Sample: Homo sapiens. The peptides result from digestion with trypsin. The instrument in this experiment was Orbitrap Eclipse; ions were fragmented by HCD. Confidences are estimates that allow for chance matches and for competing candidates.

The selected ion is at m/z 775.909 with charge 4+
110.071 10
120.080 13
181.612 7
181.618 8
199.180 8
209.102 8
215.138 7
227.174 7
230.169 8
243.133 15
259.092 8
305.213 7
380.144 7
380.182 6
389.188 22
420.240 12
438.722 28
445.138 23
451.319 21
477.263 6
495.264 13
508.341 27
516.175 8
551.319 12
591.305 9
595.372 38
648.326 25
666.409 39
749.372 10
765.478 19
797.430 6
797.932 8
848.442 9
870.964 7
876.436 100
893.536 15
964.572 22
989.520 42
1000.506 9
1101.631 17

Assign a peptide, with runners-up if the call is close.
(tmtpro)-DGNGEVLLEEFSEYIHAQVASGK(tmtpro), probability 0.99

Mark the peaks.
451.319 [y1 +K(tmtpro)] | 508.341 [y2 +G] | 595.372 [y3 +S] | 666.409 [y4 +A] | 765.478 [y5 +V] | 893.536 [y6 +Q] | 964.572 [y7 +A] | 1101.631 [y8 +H] | 551.319 [y8^2] | 797.430 [y12^2] | 870.964 [y13^2 +F] | 420.240 [b1 +(tmtpro)-D] | 477.263 [b2 +G] | 591.305 [b3 +N] | 648.326 [b4 +G] | 876.436 [b6 +EV] | 989.520 [b7 +L] | 848.442 [a6] | 199.180 [internal LL-CO] | 209.102 [internal HA] | 215.138 [internal LE-CO] | 227.174 [internal LL] | 243.133 [internal LE] | 259.092 [internal EE] | 380.144 [internal SEY] | 110.071 [immonium H] | 120.080 [immonium F] | 305.213 [cleaved tag] | 797.932 [y12^2 iso1]

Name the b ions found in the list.
b1, b2, b3, b4, b6 and b7.